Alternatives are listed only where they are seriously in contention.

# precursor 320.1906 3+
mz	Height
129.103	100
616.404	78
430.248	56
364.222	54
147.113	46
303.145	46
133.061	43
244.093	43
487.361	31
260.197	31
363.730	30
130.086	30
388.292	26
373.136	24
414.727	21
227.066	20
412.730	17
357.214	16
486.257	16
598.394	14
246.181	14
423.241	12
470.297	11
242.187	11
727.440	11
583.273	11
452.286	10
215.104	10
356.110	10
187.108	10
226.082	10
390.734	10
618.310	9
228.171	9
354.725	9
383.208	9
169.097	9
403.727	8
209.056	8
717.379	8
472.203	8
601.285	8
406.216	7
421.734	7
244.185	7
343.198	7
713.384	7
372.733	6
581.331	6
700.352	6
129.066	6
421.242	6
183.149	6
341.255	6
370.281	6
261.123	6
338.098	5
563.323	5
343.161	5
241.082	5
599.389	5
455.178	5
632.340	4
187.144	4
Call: VDQEVKLK - 0.99
Modified residues: none
Intensity explained: 64%
Backbone bonds with an ion: 7 of 7
Protein match: Proteasome activator complex subunit 3 (PSME3, P61289)
Location: 7-14
Species: Homo sapiens
Annotation: [(147.11, "y1"), (260.20, "y2"), (388.29, "y3"), (487.36, "y4"), (244.19, "y4^2"), (616.40, "y5"), (372.73, "y6^2"), (430.25, "y7^2"), (215.10, "b2"), (343.16, "b3"), (472.20, "b4"), (129.10, "y1-H2O"), (130.09, "y1-NH3"), (242.19, "y2-H2O"), (370.28, "y3-H2O"), (598.39, "y5-H2O"), (727.44, "y6-NH3"), (363.73, "y6-H2O^2"), (364.22, "y6-NH3^2"), (421.24, "y7-H2O^2"), (421.73, "y7-NH3^2"), (455.18, "b4-NH3"), (187.11, "a2"), (228.17, "int VK"), (244.09, "int DQ"), (341.26, "int VKL"), (357.21, "int EVK"), (373.14, "int DQE"), (470.30, "int EVKL")]

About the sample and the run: organism=Homo sapiens. Proteolytic enzyme: trypsin. Fragment ions were generated by HCD.